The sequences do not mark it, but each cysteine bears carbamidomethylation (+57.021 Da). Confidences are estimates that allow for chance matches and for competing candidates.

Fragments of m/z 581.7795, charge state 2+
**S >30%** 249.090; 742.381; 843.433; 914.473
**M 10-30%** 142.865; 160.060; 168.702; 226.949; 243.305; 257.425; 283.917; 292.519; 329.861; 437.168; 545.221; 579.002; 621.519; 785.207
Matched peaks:
ion	m/z
y7	742.381
y8	843.433
y9	914.473
b2	249.090
Top candidate: M(+15.99)TATGNGPELR
Probability correct: 90%
Mods: oxidation on M1
Formula: C46H79N15O18S
Theoretical neutral mass: 1161.5448 Da
Precursor mass error: -0.3 ppm
Explained intensity: 43%
Backbone bonds with an ion: 3 of 10
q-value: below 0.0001
Residues whose order the peaks leave open: M1-T2, G5-R11

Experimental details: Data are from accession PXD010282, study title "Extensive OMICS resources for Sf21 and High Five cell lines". The study's record names Spodoptera frugiperda and Trichoplusia ni. Sample conditions: strain: High Five; material: cells; extract: tryptic peptides, high pH reversed-phase prefractionated; method: MaxQuant Andromeda peak list, HCD FTMS. Protease for the digest: trypsin. Multiply charged fragments may be listed at their singly charged m/z, since the data were charge-deconvoluted.